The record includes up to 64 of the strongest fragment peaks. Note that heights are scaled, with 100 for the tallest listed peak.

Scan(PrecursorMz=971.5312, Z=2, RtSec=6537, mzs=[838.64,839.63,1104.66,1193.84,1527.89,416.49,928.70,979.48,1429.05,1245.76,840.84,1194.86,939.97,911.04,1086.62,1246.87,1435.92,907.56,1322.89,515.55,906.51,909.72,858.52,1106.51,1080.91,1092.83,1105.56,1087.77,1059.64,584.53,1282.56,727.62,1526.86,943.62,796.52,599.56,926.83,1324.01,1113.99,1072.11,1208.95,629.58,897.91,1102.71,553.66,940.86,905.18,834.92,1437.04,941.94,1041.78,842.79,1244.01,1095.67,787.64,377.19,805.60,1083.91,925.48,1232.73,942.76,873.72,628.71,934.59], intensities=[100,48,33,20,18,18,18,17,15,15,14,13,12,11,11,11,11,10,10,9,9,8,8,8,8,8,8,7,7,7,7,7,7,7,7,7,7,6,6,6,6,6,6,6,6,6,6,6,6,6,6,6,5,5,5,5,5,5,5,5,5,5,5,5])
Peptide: DM(ox)LMLENQLPLLVLQR, likely; or DMLM(ox)LENQLPLLVLQR, unlikely
Too few site-determining ions to place the modification firmly.
Annotated peaks under the best match: y(7) 838.64 | y(7) isotope 839.63 | b(9) 1104.66 | y(10) 1193.84 | y(3) 416.49 | y(10) isotope 1194.86 | b(9)-H2O 1086.62 | y(12) 1435.92 | y(11) 1322.89 | y(4) 515.55 | b(9) isotope 1105.56 | b(9)-H2O isotope 1087.77 | b(13) 1526.86 | y(11) isotope 1324.01 | y(12) isotope 1437.04

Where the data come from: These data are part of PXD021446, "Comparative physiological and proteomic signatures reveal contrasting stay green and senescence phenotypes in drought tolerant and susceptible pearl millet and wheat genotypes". The study covers Triticum aestivum and [Pennisetum] glaucum subsp. monodii. Recorded for this sample: extract: total protein, SDS-PAGE pre-fractionated, in-gel tryptic digest. Digestion enzyme: trypsin. Spectra were recorded on LTQ Orbitrap Elite using CID fragmentation. MS2 resolution: low (0.5 m/z tolerance).